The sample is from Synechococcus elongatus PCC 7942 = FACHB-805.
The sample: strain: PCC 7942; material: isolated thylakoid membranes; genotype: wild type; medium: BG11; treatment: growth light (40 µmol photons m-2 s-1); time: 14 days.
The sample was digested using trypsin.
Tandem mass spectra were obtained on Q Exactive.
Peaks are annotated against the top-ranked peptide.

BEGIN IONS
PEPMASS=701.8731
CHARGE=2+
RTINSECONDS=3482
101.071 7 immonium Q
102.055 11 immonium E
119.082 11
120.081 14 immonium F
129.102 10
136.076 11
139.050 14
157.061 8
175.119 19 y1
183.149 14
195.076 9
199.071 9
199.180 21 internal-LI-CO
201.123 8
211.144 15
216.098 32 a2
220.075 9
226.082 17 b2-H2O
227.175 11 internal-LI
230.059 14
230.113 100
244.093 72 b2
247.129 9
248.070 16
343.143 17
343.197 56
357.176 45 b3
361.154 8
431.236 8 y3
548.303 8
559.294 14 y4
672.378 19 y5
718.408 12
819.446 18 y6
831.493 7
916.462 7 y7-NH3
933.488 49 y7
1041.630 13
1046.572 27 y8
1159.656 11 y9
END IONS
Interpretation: NELINFLQQQR - high
Mods: none
Elemental formula: C61H99N19O19
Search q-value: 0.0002
Protein: Nitrate import ATP-binding protein NrtC (nrtC, P38045)
Position in protein: 248-258
Protein's organism: Synechococcus elongatus
Precursor neutral mass: 1401.732 Da